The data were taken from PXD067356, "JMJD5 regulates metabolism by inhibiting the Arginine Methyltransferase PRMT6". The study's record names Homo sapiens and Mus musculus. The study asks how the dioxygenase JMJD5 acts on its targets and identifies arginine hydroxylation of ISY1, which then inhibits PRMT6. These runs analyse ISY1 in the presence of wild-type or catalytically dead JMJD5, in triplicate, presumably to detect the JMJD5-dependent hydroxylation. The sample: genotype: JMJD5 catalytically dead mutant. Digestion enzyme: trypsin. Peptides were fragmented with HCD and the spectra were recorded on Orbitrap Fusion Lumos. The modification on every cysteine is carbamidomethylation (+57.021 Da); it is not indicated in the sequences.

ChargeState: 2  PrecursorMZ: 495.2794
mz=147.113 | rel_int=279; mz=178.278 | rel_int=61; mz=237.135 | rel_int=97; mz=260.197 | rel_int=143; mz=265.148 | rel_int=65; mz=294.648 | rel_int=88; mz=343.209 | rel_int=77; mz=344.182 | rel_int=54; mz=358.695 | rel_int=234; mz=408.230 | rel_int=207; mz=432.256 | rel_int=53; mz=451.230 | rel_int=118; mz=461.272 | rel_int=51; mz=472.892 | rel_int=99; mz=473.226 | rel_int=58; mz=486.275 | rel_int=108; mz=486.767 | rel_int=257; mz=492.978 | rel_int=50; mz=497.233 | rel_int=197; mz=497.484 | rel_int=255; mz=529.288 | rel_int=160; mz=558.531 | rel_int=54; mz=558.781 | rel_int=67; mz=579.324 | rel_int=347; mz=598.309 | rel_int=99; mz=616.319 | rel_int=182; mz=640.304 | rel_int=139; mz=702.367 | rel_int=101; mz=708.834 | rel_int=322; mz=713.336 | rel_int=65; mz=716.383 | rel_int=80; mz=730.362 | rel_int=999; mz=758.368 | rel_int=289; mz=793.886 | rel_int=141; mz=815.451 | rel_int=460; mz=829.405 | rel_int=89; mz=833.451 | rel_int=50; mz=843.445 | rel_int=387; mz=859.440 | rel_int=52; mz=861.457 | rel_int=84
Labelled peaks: y1 at 147.113, y2 at 260.197, b4²⁺ at 265.148, b3 at 343.209, y4 at 461.272, precursor-H2O²⁺ at 486.275, precursor-NH3²⁺ at 486.767, b4 at 529.288, b5-H2O at 598.309, b5 at 616.319, a6 at 702.367, b6-NH3 at 713.336, b6 at 730.362, a7 at 815.451, y7 at 833.451, b7 at 843.445
Putative IDs:
1. RSVWSNLK: 0.99
Molecular formula: C44H72N14O12; Calculated mass: 988.5454 Da; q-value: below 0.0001; From protein: Small ribosomal subunit protein uS5m (MRPS5, P82675); Position in protein: 419-426; Taxon: Homo sapiens